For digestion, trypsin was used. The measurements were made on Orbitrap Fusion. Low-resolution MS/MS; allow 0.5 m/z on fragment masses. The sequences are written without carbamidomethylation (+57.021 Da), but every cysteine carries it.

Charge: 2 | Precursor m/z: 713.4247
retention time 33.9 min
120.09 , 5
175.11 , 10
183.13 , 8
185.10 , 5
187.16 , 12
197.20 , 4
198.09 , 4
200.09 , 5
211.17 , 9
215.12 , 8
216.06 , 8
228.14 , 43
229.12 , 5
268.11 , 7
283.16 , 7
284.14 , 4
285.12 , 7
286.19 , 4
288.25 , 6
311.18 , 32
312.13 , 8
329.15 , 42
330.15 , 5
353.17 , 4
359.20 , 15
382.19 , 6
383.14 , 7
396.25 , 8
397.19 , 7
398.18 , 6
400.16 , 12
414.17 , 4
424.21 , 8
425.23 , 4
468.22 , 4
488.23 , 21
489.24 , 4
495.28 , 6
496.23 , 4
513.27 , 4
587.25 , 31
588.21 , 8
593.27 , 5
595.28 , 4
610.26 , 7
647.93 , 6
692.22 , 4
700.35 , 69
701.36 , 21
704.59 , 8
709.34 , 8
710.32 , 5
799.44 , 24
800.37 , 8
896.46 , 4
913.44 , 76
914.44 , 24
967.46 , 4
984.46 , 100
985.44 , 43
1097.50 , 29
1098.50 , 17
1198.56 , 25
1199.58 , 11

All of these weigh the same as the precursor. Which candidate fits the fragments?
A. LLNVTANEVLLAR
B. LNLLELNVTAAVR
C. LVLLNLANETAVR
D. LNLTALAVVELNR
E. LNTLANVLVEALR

LNTLANVLVEALR, listed as E. b and y ion matches: 4 for A, 3 for B, 1 for C, 7 for D and 15 for E.

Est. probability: 99%
Labelled peaks: y9 = 984.46, y8 = 913.44, y6 = 700.35, y9 13C = 985.44, b2 = 228.14, b3 = 329.15, b3-H2O = 311.18, y5 = 587.25, y10 = 1097.50, y11 = 1198.56, y8 13C = 914.44, y7 = 799.44, y4 = 488.23, y6 13C = 701.36, y10 13C = 1098.50, y3 = 359.20, y7 2+ = 400.16, y11 13C = 1199.58, y1 = 175.11, b2-NH3 = 211.17, y5 13C = 588.21, b4-H2O = 424.21, y7 13C = 800.37, b7-NH3 = 709.34, b6-NH3 = 610.26, b5-H2O = 495.28, y2 = 288.25, a2 = 200.09, y9-NH3 = 967.46, b5 = 513.27, a4 = 414.17, y4 13C = 489.24, y8-NH3 = 896.46